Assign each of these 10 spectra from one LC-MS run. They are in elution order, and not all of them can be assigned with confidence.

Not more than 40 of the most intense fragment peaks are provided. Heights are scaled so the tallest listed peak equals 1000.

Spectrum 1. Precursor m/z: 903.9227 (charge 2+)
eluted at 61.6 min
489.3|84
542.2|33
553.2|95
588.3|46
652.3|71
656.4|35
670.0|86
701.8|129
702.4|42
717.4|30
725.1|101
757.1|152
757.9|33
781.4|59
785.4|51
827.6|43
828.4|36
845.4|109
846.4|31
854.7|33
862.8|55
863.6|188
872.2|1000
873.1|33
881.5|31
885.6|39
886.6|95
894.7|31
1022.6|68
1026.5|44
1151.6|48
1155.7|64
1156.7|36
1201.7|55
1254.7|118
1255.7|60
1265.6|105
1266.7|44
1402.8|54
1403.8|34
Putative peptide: YLQHNEIQEVGSSM(+15.99)R
Confidence: almost certain, 99%
Modified residues: oxidation on M14
Explained intensity: 38%
Organism: Homo sapiens
Matched peaks: b4 542.2; y5 553.2; y6 652.3; b5 656.4; y12 2+ 701.8; y13-H2O 2+ 757.1; y7 781.4; b6 785.4; b7-NH3 881.5; y9 1022.6; b8 1026.5; y10 1151.6; b9 1155.7; b9 isotope 1156.7; b10 1254.7; b10 isotope 1255.7; y11 1265.6; y11 isotope 1266.7; y12 1402.8; y12 isotope 1403.8

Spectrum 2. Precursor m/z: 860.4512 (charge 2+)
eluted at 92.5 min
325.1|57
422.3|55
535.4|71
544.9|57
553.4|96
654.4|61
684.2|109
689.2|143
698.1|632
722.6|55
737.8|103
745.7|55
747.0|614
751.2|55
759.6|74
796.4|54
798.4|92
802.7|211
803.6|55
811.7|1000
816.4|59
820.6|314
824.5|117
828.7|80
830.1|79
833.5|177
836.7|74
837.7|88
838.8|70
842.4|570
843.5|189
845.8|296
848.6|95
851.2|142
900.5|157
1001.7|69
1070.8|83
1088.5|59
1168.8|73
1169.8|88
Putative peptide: KVPQVS(+79.97)TPTLVEVSR
Confidence: highly likely, 85%
Other contenders: KVPQVST(+79.97)PTLVEVSR [less likely, 5%]
Modified residues: phosphorylation on S6
Explained intensity: 50%
Matched peaks for the leading candidate: b3 325.1; b5-NH3 535.4; y13-H3PO4 2+ 698.1; b7-H3PO4 722.6; y13 2+ 747.0; y14 2+ 796.4; parent-H3PO4 2+ 811.7; b7 820.6; y8 900.5; y9 1001.7; y10-H3PO4 1070.8; y10 1168.8; y11-H3PO4 1169.8

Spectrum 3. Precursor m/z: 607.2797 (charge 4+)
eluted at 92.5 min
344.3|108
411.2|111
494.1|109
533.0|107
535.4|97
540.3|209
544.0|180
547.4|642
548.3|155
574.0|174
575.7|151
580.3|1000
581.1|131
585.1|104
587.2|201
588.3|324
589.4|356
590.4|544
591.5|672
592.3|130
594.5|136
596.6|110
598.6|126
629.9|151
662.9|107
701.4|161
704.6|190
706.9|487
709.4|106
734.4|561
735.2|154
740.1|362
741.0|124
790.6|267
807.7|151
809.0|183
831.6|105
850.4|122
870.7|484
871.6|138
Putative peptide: PEVDVM(+15.99)C(+57.02)TAFHDNEETFLKK
Confidence: almost certain, 98%
Modified residues: oxidation on M6 and carbamidomethylation on C7
Explained intensity: 26%
Organism: Homo sapiens
Matched peaks: y4 535.4; b5 540.3; y15 3+ 629.9; y16 3+ 662.9; y11 2+ 704.6; y18 3+ 734.4; y12 2+ 740.1; y13 2+ 790.6; b14 2+ 831.6; y14 2+ 870.7

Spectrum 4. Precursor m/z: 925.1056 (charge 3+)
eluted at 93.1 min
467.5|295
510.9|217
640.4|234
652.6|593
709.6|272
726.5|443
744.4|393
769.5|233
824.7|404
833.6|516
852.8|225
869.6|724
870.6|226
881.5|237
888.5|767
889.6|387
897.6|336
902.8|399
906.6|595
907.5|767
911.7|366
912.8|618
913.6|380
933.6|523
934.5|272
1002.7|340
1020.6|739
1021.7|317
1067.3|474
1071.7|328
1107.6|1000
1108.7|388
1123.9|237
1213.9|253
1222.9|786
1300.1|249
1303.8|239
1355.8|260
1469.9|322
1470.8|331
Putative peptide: SQLPTLEQDGGTQN(+0.98)PVSSPGM(+15.99)SQELR
Confidence: about even, 50%
Other contenders: SQLPTLEQDGGTQN(+0.98)PVSSP(+15.99)GMSQELR [about even, 40%]
Organism: Homo sapiens
Matched peaks for the leading candidate: y8 2+ 467.5; y9 2+ 510.9; b6 640.4; y12 2+ 652.6; b7 769.5; y15 2+ 824.7; y16 2+ 852.8; y17 2+ 881.5; b8 897.6; y8 933.6; y8 isotope 934.5; y9 1020.6; y9 isotope 1021.7; b21 2+ 1071.7; y10 1107.6; y10 isotope 1108.7; y21 2+ 1123.9; b25 2+ 1300.1; y12 1303.8; b13 1355.8; b14 1470.8

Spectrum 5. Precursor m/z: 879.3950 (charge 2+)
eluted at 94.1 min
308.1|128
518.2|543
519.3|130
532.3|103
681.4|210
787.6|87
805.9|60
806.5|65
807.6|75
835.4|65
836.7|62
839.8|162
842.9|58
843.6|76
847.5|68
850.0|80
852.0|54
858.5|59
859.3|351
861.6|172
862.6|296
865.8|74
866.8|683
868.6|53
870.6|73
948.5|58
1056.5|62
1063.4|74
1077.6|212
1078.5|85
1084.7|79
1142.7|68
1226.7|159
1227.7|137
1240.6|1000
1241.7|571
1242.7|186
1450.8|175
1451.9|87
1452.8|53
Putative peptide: AIC(+71.04)QEGKFEYPIC(+57.02)E
Confidence: more likely than not, 70%
Matched peaks: y2 308.1; y4 518.2; y4 isotope 519.3; y5 681.4; y12 2+ 787.6; b13 2+ 805.9; parent-H2O 2+ 870.6; b8 948.5; b9 1077.6; b9 isotope 1078.5; y9 1142.7; b10 1240.6; b10 isotope 1241.7; b12 1450.8; b12 isotope 1451.9

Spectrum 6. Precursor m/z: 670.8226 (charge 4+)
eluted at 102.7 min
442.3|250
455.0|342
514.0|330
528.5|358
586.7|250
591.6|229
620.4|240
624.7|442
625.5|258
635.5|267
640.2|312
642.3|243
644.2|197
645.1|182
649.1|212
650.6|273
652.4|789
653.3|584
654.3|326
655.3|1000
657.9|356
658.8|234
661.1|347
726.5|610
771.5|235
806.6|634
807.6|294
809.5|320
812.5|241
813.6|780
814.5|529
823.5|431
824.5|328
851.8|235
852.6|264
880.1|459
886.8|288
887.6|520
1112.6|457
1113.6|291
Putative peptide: no reliable match

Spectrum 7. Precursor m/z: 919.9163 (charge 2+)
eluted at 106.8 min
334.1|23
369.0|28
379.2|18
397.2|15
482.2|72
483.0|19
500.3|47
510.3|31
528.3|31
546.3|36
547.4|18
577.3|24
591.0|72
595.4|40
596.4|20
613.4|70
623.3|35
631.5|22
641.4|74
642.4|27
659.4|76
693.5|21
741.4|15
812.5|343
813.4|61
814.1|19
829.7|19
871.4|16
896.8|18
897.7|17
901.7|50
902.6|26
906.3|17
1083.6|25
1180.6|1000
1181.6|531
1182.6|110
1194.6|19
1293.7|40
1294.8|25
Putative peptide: (+27.99)-ISETSLPPDMYEC(+57.02)LR
Confidence: less likely, 20%
Other contenders: IS(+27.99)ETSLPPDMYEC(+57.02)LR [less likely, 10%]
Matched peaks for the leading candidate: b5-H2O 528.3; b5 546.3; b5 isotope 547.4; y4 577.3; y9 2+ 591.0; a6 631.5; b6-H2O 641.4; b6 659.4; y6 871.4; y8 1083.6; y9 1180.6; y9 isotope 1181.6; y10 1293.7; y10 isotope 1294.8

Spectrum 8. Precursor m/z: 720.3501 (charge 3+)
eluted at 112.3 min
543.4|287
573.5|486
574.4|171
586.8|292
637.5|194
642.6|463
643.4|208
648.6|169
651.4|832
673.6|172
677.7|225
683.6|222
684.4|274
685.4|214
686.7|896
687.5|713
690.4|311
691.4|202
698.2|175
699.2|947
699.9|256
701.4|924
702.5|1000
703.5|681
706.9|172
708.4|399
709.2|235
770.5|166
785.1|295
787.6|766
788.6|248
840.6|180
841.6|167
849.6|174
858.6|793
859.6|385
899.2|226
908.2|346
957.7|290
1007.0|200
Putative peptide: C(+57.02)EVMHGIED(+14.02)SEATLEVVVK
Confidence: less likely, 30%
Other contenders: C(+57.02)E(+14.02)VMHGIEDSEATLEVVVK [less likely, 25%]; C(+57.02)EVMHGIE(+14.02)DSEATLEVVVK [less likely, 25%]; C(+57.02)EVMHGIEDSE(+14.02)ATLEVVVK [less likely, 5%]
Organism: Homo sapiens
Matched peaks for the leading candidate: b9 2+ 543.4; y5 573.5; y5 isotope 574.4; b10 2+ 586.8; b11 2+ 651.4; y6 or b12 2+ 686.7; y7-NH3 770.5; b14-H2O 2+ 785.1; y7 787.6; y7 isotope 788.6; y8-H2O 840.6; b15-H2O 2+ 849.6; y8 858.6; y8 isotope 859.6; b16 2+ 908.2; b17 2+ 957.7; b18 2+ 1007.0

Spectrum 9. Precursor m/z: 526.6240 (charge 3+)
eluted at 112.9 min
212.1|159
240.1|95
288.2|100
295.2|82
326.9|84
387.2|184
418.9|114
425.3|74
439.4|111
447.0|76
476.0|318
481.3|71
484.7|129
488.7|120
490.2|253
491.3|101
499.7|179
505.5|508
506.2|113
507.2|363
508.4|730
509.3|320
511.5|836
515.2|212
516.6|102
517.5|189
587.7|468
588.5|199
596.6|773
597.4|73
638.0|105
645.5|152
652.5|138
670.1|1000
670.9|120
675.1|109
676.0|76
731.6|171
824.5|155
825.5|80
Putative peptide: (+27.99)-NLMQLNLAHNILR
Confidence: about even, 55%
Matched peaks: y2 288.2; y5 2+ 326.9; b3 387.2; y7 2+ 418.9; y8 2+ 476.0; b4 or y4 515.2; y10 2+ 596.6; y5 652.5

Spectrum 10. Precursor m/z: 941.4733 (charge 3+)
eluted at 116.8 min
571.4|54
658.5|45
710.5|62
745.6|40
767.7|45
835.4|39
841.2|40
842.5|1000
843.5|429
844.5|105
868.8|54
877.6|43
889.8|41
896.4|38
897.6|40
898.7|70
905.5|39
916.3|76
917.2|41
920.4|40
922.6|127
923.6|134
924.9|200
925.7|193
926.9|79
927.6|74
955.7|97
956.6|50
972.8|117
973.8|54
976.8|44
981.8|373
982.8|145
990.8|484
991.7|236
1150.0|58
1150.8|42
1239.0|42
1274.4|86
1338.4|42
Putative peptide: EHGSLPQQTTLLDLM(+15.99)DALPSSGPAAQK at M+1
Confidence: almost certain, 98%
Modified residues: oxidation on M15
Explained intensity: 66%
Organism: Homo sapiens
Matched peaks: y7 658.5; y8 745.6; b14 2+ 767.7; b15 2+ 841.2; y9 842.5; y9 isotope 843.5; b8 877.6; b16 2+ 898.7; y18 2+ 922.6; b17-H2O 2+ 924.9; y10 955.7; y10 isotope 956.6; y19 2+ 972.8; b18-H2O 2+ 981.8; b18 2+ 990.8; y22 2+ 1150.0; b25 2+ 1274.4

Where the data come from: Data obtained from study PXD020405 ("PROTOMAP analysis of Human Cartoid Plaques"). The sample was sourced from Homo sapiens. Conditions of this sample: material: carotid atherosclerotic plaque tissue; clinical group: carotid atherosclerosis; method: SDS-PAGE in-gel tryptic digest, label-free LC-MS/MS; fraction: gel band 8. Protein digestion was performed with trypsin. Fragmentation type: CID. Fragments were measured at unit resolution, so match them within 0.5 m/z.